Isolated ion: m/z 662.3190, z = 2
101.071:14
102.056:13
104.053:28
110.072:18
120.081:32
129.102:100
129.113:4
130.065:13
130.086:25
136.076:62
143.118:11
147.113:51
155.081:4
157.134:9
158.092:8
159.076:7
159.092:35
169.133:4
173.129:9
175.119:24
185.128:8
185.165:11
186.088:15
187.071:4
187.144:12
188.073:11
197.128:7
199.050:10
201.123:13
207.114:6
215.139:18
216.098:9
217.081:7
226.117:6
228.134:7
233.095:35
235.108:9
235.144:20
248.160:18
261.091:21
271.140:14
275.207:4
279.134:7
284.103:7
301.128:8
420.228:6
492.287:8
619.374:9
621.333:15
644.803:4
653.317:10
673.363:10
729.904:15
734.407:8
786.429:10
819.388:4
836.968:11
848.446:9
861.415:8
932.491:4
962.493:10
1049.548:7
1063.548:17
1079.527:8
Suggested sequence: METNNIEMITK
Estimated confidence: near certain, 99%
PTMs: none | Molecular formula: C54H94N14O20S2 | Monoisotopic mass: 1322.6210 Da | Precursor error: +1.8 ppm | Explained intensity: 40% | Cleavages seen: 8 of 10 | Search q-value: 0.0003 | Order not fixed by the main ion series: M1-E2, M8-I9
Fragment ions: 102.056 (imm(E)), 104.053 (imm(M)), 129.102 (y1-H2O), 130.086 (y1-NH3), 147.113 (y1), 233.095 (a2), 248.160 (y2), 261.091 (b2), 492.287 (y4), 621.333 (y5), 653.317 (prec-H2O^2), 734.407 (y6), 848.446 (y7), 962.493 (y8), 1063.548 (y9)

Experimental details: Proteins were proteolysed with trypsin.